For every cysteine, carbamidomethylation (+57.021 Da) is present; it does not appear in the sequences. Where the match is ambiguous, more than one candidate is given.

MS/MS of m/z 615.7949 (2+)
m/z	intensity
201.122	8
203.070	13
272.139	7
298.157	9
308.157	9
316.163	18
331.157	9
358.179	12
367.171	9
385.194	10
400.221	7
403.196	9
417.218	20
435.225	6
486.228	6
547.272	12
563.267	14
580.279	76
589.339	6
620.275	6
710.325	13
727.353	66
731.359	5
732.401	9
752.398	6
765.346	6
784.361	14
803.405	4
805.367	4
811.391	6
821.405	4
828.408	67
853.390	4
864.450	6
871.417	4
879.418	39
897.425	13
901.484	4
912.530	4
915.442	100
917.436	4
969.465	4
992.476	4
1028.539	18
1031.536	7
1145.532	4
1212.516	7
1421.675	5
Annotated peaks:
y3 +QNR	417.22
y4 +Y	580.28
y5 +F	727.35
y6 +T	828.41
y7 +S	915.44
y2-NH3	272.14
y4-NH3	563.27
y5-NH3	710.33
y7-H2O	897.43
b5-H2O	486.23
int LS	201.12
What it could be: {"SDLSTFYQNR": "confident, 99%"}
PTMs: none | Calculated mass: 1229.5677 Da | Mass error: +6.2 ppm | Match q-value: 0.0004

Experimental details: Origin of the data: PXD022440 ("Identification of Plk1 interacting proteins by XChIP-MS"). Source species: Xenopus laevis. Experimental condition: material: chromatin immunoprecipitate from sperm nuclei replicated in egg extract; extract: formaldehyde cross-linked chromatin immunoprecipitation, in-gel tryptic digest. Digested with trypsin. Measurements were performed with TripleTOF 4600 as the instrument.